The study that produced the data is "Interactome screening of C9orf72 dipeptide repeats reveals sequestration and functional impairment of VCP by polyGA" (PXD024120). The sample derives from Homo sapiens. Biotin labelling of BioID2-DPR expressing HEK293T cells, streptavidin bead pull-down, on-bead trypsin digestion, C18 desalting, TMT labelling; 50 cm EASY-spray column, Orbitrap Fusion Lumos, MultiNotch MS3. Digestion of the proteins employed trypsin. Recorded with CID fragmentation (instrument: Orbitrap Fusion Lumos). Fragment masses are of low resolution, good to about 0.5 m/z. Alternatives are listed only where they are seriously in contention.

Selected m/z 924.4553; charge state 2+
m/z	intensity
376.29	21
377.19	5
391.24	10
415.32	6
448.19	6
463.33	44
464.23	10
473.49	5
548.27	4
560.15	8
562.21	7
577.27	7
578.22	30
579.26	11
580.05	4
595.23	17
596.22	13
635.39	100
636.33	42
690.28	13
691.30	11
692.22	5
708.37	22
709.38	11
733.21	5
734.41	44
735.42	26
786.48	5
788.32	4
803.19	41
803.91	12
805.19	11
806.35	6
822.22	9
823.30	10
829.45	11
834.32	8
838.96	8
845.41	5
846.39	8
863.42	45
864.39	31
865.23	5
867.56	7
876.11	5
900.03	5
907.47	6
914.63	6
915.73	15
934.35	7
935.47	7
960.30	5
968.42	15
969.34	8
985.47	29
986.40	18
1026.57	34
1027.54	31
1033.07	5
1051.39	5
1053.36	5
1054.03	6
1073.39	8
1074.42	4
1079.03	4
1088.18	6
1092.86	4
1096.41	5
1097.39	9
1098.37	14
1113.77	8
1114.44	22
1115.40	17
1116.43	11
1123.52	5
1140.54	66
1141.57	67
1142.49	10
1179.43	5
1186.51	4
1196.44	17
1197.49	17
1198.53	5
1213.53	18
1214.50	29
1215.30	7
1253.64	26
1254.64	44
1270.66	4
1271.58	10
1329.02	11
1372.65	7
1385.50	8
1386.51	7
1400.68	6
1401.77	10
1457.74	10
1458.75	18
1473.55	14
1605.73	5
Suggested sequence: DQFGFINYEVGDSK(+229.16) (prob. 0.99)
Chemical formula: C81[13C]4H123N18[15N]O27
Calculated monoisotopic mass: 1846.8940 Da
Precursor mass error: +1.1 ppm
Explained intensity: 60%
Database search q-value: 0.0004
Protein match: Cold shock domain-containing protein E1 (CSDE1, O75534)
Location: 683-696
Taxon: Homo sapiens
Precursor neutral mass: 1846.896 Da
Ion assignments: {"y1": 376.29, "y2": 463.33, "y4": 635.39, "y5": 734.41, "y6": 863.42, "y7": 1026.57, "y8": 1140.54, "y9": 1253.64, "y10": 1400.68, "y11": 1457.74, "y12^2": 803.19, "b3": 391.24, "b4": 448.19, "b5": 595.23, "b6": 708.37, "b7": 822.22, "b8": 985.47, "b9": 1114.44, "b10": 1213.53, "b11": 1270.66, "b12": 1385.50, "y6-H2O": 845.41, "y6-NH3": 846.39, "y8-NH3": 1123.52, "b5-H2O": 577.27, "b6-H2O": 690.28, "b8-NH3": 968.42, "b9-H2O": 1096.41, "b9-NH3": 1097.39, "b10-NH3": 1196.44, "y3 or b5-NH3": 578.22, "prec-H2O^2": 915.73, "y1 iso1": 377.19, "y2 iso1": 464.23, "y4 iso1": 636.33, "b6 iso1": 709.38, "y5 iso1": 735.42, "y6 iso1": 864.39, "b8-NH3 iso1": 969.34, "b8 iso1": 986.40, "b9 iso1": 1115.40, "b12 iso1": 1386.51}